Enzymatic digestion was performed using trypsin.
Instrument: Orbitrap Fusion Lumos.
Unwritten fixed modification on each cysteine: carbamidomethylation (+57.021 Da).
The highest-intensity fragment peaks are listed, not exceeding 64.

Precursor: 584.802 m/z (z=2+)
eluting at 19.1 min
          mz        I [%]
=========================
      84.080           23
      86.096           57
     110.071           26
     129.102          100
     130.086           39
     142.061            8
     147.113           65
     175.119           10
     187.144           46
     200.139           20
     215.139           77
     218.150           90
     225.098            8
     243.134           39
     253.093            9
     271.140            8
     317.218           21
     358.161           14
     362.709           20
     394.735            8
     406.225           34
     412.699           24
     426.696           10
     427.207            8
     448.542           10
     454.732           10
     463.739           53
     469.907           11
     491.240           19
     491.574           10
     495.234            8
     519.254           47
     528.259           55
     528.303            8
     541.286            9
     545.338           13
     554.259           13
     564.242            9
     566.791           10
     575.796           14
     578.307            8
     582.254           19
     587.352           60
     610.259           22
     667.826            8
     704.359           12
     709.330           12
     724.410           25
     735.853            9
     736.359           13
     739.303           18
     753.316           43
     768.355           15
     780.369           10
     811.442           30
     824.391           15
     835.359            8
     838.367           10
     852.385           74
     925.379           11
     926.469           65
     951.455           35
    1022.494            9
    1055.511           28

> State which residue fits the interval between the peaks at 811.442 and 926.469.
Gap: 115.027 | Match: aspartate (D) | Residue mass: 115.027

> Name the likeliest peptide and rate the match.
IEDSHGNVVAK, 99%

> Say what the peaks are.
147.113 (y1), 218.150 (y2), 317.218 (y3), 587.352 (y6), 724.410 (y7), 362.709 (y7(2+)), 811.442 (y8), 406.225 (y8(2+)), 926.469 (y9), 463.739 (y9(2+)), 1055.511 (y10), 528.259 (y10(2+)), 243.134 (b2), 358.161 (b3), 582.254 (b5), 753.316 (b7), 852.385 (b8), 426.696 (b8(2+)), 951.455 (b9), 1022.494 (b10), 129.102 (y1-18), 130.086 (y1-17), 200.139 (y2-18), 454.732 (y9-18(2+)), 519.254 (y10-18(2+)), 564.242 (b5-18), 835.359 (b8-17), 215.139 (a2), 554.259 (a5), 824.391 (a8), 575.796 (precursor-18(2+)), 225.098 (internal-SH), 271.140 (internal-GNV), 84.080 (K-17 immonium), 86.096 (L/I immonium), 110.071 (H immonium)

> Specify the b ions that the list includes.
b2, b3, b5, b7, b8, b9 and b10.